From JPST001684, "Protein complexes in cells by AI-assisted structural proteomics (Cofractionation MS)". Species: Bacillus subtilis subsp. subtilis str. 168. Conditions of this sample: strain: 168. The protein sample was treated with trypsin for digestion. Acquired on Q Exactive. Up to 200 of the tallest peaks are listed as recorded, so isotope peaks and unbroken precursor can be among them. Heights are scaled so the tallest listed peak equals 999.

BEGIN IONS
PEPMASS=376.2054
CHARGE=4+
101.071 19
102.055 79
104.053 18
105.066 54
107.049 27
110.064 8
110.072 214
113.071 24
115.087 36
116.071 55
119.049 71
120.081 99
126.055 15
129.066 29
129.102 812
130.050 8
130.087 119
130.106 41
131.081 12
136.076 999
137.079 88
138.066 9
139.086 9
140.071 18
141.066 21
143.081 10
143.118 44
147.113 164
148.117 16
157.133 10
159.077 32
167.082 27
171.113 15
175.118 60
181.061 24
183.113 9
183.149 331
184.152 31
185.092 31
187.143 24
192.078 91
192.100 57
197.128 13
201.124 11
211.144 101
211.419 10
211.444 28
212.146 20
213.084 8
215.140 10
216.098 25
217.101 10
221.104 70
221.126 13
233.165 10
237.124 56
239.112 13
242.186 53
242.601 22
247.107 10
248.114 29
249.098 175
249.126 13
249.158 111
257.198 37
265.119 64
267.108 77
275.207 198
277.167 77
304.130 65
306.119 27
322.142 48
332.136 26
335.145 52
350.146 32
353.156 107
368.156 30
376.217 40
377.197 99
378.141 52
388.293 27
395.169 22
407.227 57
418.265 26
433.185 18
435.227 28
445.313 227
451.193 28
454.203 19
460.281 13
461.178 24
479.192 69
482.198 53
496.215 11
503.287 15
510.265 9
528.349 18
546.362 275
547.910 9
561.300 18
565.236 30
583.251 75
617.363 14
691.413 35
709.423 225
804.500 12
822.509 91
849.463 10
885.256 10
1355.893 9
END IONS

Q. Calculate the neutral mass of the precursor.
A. 1500.792 Da, obtained as 4 × (m/z − 1.00728).

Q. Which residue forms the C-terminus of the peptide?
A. K = lysine.

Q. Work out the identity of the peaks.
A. immonium Y at 136.076 | y1-H2O at 129.102 | internal-PL-CO at 183.149 | y5 at 546.362 | y4 at 445.313 | y6 at 709.423 | immonium H at 110.072 | y2 at 275.207 | internal-HE-H2O at 249.098 | y1 at 147.113 | y1-NH3 at 130.087 | b3 at 353.156 | internal-PL at 211.144 | y7 at 822.509 | immonium Y isotope at 137.079 | immonium E at 102.055 | internal-HE at 267.108 | b5 at 583.251 | internal-YTG-H2O at 304.130 | internal-YT at 265.119 | internal-YT-CO at 237.124 | b4 at 482.198 | internal-LK at 242.186 | b3-H2O at 335.145 | internal-YTG at 322.142 | internal-GL-CO at 143.118 | y1-H2O isotope at 130.106 | y2-H2O at 257.198 | y6-H2O at 691.413 | internal-TG at 159.077 | internal-HET-H2O at 350.146 | internal-PL-CO isotope at 184.152 | b5-H2O at 565.236 | internal-HET at 368.156 | internal-LYTG at 435.227 | y3 at 388.293 | b6-NH3++ at 332.136 | b2 at 216.098 | internal-QHE at 395.169 | internal-TG-H2O at 141.066 | internal-PL isotope at 212.146 | immonium Q at 101.071 | a4 at 454.203 | y5-H2O at 528.349 | y1 isotope at 148.117 | internal-GL at 171.113 | internal-HE-CO at 239.112 | y8++ at 460.281 | internal-TG-CO at 131.081 | y7-H2O at 804.500 | internal-QHET at 496.215 | internal-YT-H2O at 247.107

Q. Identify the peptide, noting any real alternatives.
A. SQHETPLYTGLKK - 99%